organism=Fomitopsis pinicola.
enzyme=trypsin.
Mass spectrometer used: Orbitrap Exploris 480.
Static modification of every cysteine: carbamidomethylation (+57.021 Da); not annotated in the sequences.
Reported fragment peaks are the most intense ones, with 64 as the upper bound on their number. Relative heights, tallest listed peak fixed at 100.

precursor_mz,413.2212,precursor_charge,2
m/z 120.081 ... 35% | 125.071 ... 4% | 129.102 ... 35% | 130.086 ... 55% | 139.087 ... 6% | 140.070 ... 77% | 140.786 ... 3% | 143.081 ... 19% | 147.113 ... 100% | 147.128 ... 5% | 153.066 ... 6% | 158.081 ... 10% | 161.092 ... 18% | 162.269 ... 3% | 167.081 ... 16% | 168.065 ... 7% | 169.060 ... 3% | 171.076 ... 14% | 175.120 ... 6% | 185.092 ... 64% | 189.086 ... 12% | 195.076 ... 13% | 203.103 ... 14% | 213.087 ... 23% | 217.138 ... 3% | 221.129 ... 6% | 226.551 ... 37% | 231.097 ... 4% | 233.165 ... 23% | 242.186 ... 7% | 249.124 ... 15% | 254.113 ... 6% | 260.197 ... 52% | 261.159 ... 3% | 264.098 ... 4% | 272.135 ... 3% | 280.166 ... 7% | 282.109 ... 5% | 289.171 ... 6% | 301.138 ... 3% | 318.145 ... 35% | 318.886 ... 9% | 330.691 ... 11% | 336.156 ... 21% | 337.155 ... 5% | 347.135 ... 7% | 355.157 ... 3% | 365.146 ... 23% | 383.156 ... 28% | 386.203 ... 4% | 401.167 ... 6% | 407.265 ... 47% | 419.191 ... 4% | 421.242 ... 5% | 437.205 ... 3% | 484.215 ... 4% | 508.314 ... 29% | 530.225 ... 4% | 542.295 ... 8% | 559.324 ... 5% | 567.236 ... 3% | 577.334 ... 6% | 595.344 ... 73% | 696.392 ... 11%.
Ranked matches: {"ETSTFIK": "confident"}
Modifications: none; Intensity explained: 60%; Bond coverage: 6 of 6; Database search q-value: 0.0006; Precursor neutral mass: 824.428 Da
What each peak is: 147.113 is y1, 260.197 is y2, 407.265 is y3, 508.314 is y4, 595.344 is y5, 696.392 is y6, 231.097 is b2, 129.102 is y1-H2O, 130.086 is y1-NH3, 242.186 is y2-H2O, 577.334 is y5-H2O, 289.171 is y5-H2O 2+, 213.087 is b2-H2O, 401.167 is b4-H2O, 203.103 is a2, 161.092 is internal-TS-CO, 171.076 is internal-TS-H2O, 189.086 is internal-TS, 221.129 is internal-TF-CO, 233.165 is internal-FI-CO, 249.124 is internal-TF, 261.159 is internal-FI, 318.145 is internal-STF-H2O, 336.156 is internal-STF, 437.205 is internal-TSTF, 120.081 is imm F